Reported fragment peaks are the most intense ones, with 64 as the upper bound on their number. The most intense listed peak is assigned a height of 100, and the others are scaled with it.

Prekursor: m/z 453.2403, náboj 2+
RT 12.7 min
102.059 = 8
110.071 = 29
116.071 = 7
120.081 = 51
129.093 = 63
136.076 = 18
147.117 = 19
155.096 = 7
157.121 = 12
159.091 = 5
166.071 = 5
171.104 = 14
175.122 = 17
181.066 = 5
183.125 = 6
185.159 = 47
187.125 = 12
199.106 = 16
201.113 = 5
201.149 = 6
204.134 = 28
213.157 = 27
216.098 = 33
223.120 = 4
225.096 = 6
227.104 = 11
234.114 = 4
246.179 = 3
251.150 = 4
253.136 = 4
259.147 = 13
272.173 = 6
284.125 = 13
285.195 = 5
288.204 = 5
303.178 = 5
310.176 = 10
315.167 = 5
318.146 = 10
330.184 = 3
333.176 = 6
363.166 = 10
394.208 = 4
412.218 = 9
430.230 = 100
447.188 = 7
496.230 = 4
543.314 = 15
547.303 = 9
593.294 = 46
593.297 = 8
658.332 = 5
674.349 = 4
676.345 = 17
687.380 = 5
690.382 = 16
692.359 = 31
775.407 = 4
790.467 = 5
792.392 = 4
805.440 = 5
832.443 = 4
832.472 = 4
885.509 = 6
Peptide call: TNFIPEGK (very strong, 99%)
Explained intensity: 32%
Bond coverage: 5 of 7
Measured neutral mass: 904.466 Da
What each peak is:
102.059 = 8 none
110.071 = 29 none
116.071 = 7 none
120.081 = 51 imm. F
129.093 = 63 none
136.076 = 18 none
147.117 = 19 none
155.096 = 7 none
157.121 = 12 none
159.091 = 5 none
166.071 = 5 none
171.104 = 14 none
175.122 = 17 none
181.066 = 5 none
183.125 = 6 none
185.159 = 47 none
187.125 = 12 none
199.106 = 16 none
201.113 = 5 none
201.149 = 6 none
204.134 = 28 y(2)
213.157 = 27 none
216.098 = 33 b(2)
223.120 = 4 none
225.096 = 6 none
227.104 = 11 none
234.114 = 4 none
246.179 = 3 none
251.150 = 4 none
253.136 = 4 none
259.147 = 13 none
272.173 = 6 none
284.125 = 13 internal PEG
285.195 = 5 none
288.204 = 5 none
303.178 = 5 none
310.176 = 10 none
315.167 = 5 y(3)-H2O
318.146 = 10 none
330.184 = 3 none
333.176 = 6 y(3)
363.166 = 10 b(3)
394.208 = 4 none
412.218 = 9 y(4)-H2O
430.230 = 100 y(4)
447.188 = 7 none
496.230 = 4 none
543.314 = 15 y(5)
547.303 = 9 none
593.294 = 46 none
593.297 = 8 none
658.332 = 5 none
674.349 = 4 none
676.345 = 17 none
687.380 = 5 none
690.382 = 16 y(6)
692.359 = 31 none
775.407 = 4 none
790.467 = 5 none
792.392 = 4 none
805.440 = 5 none
832.443 = 4 none
832.472 = 4 none
885.509 = 6 none

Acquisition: Digestion: trypsin.